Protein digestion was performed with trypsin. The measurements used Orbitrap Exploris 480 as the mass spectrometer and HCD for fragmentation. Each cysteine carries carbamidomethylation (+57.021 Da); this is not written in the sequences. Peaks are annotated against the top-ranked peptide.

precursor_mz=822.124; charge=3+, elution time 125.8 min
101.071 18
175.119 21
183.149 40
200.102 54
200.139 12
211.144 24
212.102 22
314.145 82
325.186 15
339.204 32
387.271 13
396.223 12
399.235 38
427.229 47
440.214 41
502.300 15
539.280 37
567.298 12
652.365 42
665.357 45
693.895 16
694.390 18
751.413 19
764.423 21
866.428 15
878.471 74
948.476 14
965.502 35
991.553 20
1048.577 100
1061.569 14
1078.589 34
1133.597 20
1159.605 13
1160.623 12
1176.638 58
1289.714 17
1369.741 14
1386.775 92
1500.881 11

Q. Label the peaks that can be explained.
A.
| m/z | ion |
|---|---|
| 1048.577 | y9 |
| 1386.775 | y12 |
| 314.145 | b3 |
| 878.471 | y7 |
| 1176.638 | y10 |
| 200.102 | b2 |
| 427.229 | b4 |
| 665.357 | y5 |
| 652.365 | internal PNIDVL |
| 440.214 | internal PNID |
| 183.149 | internal IP-CO |
| 399.235 | a4 |
| 539.280 | internal PNIDV |
| 965.502 | b9 |
| 1078.589 | b10 |
| 339.204 | internal PIQ |
| 211.144 | internal IP |
| 212.102 | internal PN |
| 764.423 | y6 |
| 175.119 | y1 |
| 991.553 | y8 |
| 751.413 | b7 |
| 101.071 | Imm-Q |
| 1289.714 | y11 |
| 693.895 | y12^2 |
| 502.300 | y4 |
| 325.186 | internal NIP |
| 866.428 | b8 |
| 1369.741 | y12-NH3 |
| 1061.569 | b10-NH3 |
| 948.476 | b9-NH3 |
| 1159.605 | y10-NH3 |
| 387.271 | y3 |
| 396.223 | internal PIQG |

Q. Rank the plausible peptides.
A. AQNIPNIDVLPIQGINVYDIVR
Certainty: secure, 99%

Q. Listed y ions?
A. y1, y3, y4, y5, y6, y7, y8, y9, y10, y11 and y12.

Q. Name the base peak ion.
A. The ion y9 accounts for m/z 1048.577: the last 9 residues (GINVYDIVR), charge 1+.

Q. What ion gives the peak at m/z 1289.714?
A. The peak at m/z 1289.714 is y11: the last 11 residues (IQGINVYDIVR), charge 1+.